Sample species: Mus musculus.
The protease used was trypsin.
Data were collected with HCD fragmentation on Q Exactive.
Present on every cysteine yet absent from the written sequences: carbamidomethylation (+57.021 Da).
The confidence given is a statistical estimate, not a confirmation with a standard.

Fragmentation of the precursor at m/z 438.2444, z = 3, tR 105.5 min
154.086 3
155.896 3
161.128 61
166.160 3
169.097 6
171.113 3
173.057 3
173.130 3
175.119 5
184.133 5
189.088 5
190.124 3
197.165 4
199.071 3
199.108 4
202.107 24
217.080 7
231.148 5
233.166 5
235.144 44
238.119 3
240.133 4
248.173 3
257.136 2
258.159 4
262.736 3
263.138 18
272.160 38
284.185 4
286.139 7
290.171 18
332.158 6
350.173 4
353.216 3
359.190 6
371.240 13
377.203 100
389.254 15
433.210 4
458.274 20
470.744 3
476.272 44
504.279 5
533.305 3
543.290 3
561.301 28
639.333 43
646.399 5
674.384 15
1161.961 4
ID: KFLDGIYVSE[Methyl]K
Probability correct: 50%
Could also be: KFLDGIYVSEK[Methyl], probability 35%
Positional isomers that this scan does not fully resolve.
Fragment assignments, assuming the first: 171.113 is int. GI, 173.057 is int. DG, 235.144 is int. YV-CO, 248.173 is a(2), 258.159 is b(2)-H2O, 263.138 is int. YV, 272.160 is y(2)-H2O, 286.139 is int. LDG, 290.171 is y(2), 332.158 is int. YVS-H2O, 350.173 is int. YVS, 359.190 is y(3)-H2O, 371.240 is b(3)-H2O, 377.203 is y(3), 389.254 is b(3), 433.210 is int. FLDG, 476.272 is y(4), 504.279 is b(4), 533.305 is a(5), 543.290 is b(5)-H2O, 561.301 is b(5), 639.333 is y(5), 674.384 is b(6)